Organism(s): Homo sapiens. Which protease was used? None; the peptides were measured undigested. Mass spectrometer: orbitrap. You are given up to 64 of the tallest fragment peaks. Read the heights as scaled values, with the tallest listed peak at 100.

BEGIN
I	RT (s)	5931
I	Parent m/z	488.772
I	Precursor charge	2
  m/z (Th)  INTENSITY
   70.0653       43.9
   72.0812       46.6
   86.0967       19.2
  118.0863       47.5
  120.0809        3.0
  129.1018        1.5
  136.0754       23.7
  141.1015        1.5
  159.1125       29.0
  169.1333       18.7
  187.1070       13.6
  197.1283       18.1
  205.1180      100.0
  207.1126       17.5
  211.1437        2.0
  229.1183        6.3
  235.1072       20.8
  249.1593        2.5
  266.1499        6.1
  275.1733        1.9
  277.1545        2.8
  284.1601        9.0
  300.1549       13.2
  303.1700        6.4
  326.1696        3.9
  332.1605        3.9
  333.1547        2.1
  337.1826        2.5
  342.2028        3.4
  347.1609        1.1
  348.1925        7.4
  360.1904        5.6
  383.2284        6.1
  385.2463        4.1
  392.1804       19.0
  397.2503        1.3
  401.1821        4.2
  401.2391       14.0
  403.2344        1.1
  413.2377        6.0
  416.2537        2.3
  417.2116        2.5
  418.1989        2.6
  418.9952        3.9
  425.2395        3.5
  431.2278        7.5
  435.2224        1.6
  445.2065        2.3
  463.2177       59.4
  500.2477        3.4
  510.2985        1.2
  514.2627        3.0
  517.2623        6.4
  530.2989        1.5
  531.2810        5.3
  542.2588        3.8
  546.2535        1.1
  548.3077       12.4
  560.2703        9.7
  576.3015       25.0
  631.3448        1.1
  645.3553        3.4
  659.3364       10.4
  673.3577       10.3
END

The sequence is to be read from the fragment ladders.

Neutral mass 975.529 Da (precursor m/z 488.772, 2+).

Starting from water plus a proton (19.018), the y series reads from the C-terminus:
y1 118.0863: +99.0685 = V
y2 205.1180: +87.0317 = S
y4 401.2391: +196.1211 = a gap that fits P + V (order open)
Whole peptide (MH+) minus the last y ion: 575.30 = a gap (residues unknown)

We read the b series from the N-terminus, starting from a proton (1.007):
b2 235.1072: +234.0999 = a gap that fits A + Y, or F + S, or H + P (order open)
b3 348.1925: +113.0853 = L/I
b4 463.2177: +115.0252 = D
b5 576.3015: +113.0838 = L/I
b6 673.3577: +97.0562 = P
From the last b ion to the whole peptide (MH+ - H2O): 285.17 = a gap (residues unknown)

The complement of y 205.1180 lies 99.07 from b 673.3577: V

Putting the steps together: <gap 234.0999>LDLPVSV. This is not a full sequence. Any L could be I.

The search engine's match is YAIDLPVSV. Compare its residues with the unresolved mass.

Gap 234.0999 -> YA (234.100)
Peptide mass: 975.528 Da (calculated).

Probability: 0.99
Fragment assignments:
- y2, 205.1180
- b4, 463.2177
- y1, 118.0863
- Imm-V, 72.0812
- Imm-P, 70.0653
- b5, 576.3015
- Imm-Y, 136.0754
- b2, 235.1072
- Imm-L/I, 86.0967
- internal-PV-28, 169.1333
- internal-PV, 197.1283
- a2, 207.1126
- y4, 401.2391
- y2-18, 187.1070
- internal-AID, 300.1549
- a5, 548.3077
- b6, 673.3577
- internal-PVS, 284.1601
- b3, 348.1925
- internal-ID, 229.1183
- y4-18, 383.2284
- internal-PVS-18, 266.1499
- internal-AIDL, 413.2377
- internal-DLP, 326.1696
- internal-DLPV, 425.2395
- internal-IDL, 342.2028
- a6, 645.3553
- b4-18, 445.2065
- internal-LP, 211.1437
- a4, 435.2224